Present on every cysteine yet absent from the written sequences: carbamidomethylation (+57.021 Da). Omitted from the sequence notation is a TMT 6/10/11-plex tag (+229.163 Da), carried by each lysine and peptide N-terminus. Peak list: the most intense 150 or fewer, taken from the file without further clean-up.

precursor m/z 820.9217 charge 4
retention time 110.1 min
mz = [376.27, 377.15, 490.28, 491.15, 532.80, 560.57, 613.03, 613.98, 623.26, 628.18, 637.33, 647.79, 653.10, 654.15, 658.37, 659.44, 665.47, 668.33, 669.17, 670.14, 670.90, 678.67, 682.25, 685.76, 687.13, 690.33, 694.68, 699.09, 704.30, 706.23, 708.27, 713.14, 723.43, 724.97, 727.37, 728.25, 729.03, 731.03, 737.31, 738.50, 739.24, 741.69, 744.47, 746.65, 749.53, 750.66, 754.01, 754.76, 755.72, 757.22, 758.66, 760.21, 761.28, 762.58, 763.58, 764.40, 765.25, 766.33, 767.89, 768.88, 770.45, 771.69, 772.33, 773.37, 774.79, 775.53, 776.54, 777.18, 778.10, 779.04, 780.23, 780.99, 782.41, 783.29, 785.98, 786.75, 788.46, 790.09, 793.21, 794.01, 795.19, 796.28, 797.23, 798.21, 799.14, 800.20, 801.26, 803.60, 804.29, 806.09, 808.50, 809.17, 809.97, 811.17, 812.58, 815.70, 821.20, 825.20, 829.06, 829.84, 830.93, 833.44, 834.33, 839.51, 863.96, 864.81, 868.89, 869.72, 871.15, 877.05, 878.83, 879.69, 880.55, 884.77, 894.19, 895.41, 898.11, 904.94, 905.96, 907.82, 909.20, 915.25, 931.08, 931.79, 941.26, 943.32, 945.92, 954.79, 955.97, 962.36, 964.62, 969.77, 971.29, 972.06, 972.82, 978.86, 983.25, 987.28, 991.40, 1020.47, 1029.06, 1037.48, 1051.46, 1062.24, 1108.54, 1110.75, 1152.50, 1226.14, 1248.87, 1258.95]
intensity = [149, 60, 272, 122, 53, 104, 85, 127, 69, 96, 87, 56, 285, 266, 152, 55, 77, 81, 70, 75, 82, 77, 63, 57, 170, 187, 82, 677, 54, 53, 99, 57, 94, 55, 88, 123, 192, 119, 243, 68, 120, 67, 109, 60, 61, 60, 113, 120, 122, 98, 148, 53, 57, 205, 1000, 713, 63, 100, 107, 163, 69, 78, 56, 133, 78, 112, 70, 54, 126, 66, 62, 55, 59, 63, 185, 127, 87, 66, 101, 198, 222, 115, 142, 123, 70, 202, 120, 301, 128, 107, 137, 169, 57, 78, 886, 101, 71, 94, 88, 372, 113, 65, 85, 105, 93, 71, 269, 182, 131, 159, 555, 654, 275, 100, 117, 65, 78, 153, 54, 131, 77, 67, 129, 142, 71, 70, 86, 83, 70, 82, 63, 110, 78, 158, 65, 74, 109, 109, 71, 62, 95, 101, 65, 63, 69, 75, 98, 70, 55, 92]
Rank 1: LEQEFGEYFTAIVQGDSLEEIYNK
Match probability: 0.99
Modifications: only the fixed ones
Molecular formula: C144[13C]8H228N30[15N]2O48
Monoisotopic mass: 3279.6593 Da
Matched intensity: 19%
Organism: Mus musculus
Precursor neutral mass: 3279.658 Da
Residues the ladder does not order: L1-E7, Y8-F9, T10-A11, G15-E20
Peak labels:
376.27 y1
490.28 y2
491.15 y2 13C
653.10 y3
699.09 y10++
766.33 y4
812.58 y12++
829.84 b12++
868.89 y13++
878.83 b13++
954.79 y15++
1062.24 b7

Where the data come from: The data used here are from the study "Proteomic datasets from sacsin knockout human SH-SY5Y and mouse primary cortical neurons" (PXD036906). Sampled organism(s): Mus musculus. Digested with trypsin. Fragmentation = CID. Fragment tolerance: 0.5 m/z.